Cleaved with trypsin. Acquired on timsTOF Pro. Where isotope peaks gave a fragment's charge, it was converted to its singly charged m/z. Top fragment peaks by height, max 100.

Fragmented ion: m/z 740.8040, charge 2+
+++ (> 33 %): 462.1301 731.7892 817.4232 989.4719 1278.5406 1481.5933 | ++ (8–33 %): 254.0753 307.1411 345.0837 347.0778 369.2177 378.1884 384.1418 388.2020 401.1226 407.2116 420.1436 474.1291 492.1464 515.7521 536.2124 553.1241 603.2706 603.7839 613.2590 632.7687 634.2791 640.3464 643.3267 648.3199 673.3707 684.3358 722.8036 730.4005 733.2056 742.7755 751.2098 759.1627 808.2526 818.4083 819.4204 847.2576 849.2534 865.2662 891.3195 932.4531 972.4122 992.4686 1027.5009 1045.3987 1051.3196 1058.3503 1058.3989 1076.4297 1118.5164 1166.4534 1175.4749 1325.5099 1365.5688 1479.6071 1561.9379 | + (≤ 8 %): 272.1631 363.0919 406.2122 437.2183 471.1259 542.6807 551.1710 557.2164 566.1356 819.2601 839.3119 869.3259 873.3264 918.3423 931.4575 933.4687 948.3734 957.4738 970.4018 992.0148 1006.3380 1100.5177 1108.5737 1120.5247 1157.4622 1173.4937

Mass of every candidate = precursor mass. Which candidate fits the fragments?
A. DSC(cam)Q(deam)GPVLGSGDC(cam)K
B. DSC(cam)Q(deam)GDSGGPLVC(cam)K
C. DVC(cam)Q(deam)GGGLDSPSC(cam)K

DSC(cam)Q(deam)GDSGGPLVC(cam)K, option B.

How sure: 0.99
Assigned peaks: y2 307.1411 | y3 406.2122 | y6 673.3707 | y7 730.4005 | y8 817.4232 | y9 932.4531 | y10 989.4719 | y11 1118.5164 | y12 1278.5406 | y13 1365.5688 | b3 363.0919 | b4 492.1464 | b7 751.2098 | b8 808.2526 | b9 865.2662 | y3-H2O 388.2020 | y11-H2O 1100.5177 | b3-H2O 345.0837 | b4-H2O 474.1291 | b7-H2O 733.2056 | b9-H2O 847.2576 | b12-NH3 1157.4622 | precursor-H2O++ 731.7892 | internal C(cam)Q(deam)GD 462.1301